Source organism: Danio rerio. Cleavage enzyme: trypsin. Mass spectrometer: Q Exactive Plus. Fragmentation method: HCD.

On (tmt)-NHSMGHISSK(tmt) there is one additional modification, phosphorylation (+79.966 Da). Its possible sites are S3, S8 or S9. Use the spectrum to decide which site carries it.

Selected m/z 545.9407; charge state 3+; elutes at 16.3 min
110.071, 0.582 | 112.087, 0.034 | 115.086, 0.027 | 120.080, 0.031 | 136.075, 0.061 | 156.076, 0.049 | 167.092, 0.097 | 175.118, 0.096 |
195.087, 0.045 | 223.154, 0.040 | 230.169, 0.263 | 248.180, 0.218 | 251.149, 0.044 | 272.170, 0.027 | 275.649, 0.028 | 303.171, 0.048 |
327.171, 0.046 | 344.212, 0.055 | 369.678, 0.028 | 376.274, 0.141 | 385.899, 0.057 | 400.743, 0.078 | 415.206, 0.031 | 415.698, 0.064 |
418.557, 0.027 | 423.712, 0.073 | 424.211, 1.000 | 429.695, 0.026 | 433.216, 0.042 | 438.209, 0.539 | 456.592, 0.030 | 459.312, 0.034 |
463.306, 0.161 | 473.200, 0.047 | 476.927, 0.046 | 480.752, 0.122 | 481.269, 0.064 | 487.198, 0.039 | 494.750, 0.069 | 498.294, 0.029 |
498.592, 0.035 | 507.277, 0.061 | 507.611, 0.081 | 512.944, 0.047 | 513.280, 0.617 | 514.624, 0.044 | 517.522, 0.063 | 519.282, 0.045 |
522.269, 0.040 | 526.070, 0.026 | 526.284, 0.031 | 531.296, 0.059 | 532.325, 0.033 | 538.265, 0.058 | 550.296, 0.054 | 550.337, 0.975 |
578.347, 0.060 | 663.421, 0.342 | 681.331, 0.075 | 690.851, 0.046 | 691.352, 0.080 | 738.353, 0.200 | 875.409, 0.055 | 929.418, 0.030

The site is S3, that is, (tmt)-NHS(ph)MGHISSK(tmt). y5++ at 400.743, y3 at 550.337 and y4 at 663.421: consistent with S3, not with S8. The modification must be on S3, not on S9, to fit y2 at 463.306, y3 at 550.337 and y4 at 663.421.

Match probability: 0.99
Peak identities: imm H 110.07; int. GH-CO 167.09; int. GH 195.09; y2-H2O++ 223.15; intact tag 230.17; int. HI 251.15; b3-H3PO4++ 275.65; b1 344.21; b5-H3PO4++ 369.68; y1 376.27; y5++ 400.74; b6-H3PO4++ 438.21; y2 463.31; b2 481.27; b6++ 487.20; b7-H3PO4++ 494.75; p-H3PO4+++ 513.28; y3-H2O 532.33; b8-H3PO4++ 538.27; b3-H3PO4 550.30; y3 550.34; y4 663.42; b4-H3PO4 681.33; b5-H3PO4 738.35; b6-H3PO4 875.41